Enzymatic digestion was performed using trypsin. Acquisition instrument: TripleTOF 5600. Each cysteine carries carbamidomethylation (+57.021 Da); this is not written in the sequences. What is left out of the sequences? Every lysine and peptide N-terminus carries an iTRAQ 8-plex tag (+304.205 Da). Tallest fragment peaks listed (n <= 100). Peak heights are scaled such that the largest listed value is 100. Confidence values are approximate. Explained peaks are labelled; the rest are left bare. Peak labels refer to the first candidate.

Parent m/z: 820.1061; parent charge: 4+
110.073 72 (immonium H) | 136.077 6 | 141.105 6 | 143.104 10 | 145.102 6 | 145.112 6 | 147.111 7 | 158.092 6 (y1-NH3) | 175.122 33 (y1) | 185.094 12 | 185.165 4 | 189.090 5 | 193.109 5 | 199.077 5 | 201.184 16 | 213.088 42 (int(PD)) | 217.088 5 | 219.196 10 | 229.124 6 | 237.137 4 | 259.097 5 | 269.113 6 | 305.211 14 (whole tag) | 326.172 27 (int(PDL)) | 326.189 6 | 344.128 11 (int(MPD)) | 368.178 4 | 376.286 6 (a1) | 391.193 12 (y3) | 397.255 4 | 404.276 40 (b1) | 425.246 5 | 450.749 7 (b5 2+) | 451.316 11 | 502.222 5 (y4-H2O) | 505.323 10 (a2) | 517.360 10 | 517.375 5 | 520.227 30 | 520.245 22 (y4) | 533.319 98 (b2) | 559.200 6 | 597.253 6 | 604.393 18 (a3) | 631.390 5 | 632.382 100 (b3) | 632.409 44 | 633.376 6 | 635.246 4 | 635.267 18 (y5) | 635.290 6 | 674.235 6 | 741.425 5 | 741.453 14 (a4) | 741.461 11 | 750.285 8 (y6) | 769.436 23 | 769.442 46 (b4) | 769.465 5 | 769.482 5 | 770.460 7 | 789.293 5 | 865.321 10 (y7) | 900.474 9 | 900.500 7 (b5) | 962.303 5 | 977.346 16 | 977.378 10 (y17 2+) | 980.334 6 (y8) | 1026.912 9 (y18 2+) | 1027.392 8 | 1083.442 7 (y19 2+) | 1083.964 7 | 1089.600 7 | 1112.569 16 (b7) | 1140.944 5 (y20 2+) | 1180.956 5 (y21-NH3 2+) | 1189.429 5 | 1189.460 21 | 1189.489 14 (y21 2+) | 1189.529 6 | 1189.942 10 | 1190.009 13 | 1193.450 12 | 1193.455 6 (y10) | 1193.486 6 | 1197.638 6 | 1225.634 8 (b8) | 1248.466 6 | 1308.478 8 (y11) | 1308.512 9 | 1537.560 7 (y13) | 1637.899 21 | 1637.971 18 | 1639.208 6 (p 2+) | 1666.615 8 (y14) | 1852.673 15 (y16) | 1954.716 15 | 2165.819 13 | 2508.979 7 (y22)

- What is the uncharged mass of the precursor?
  Applying (m/z − 1.00728) × 4 yields 3276.395 Da.

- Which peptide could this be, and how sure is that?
  VEVHMPDLVTGEENDDGRDDDDESER
Posterior probability: 0.99

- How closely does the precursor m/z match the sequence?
  The theoretical m/z is 820.1140, which gives an error of -9.6 ppm.

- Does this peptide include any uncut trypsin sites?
  1 missed, following R18.

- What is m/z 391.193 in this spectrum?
  m/z 391.193 is assigned as y3, that is, the last 3 residues (SER), charge 1+.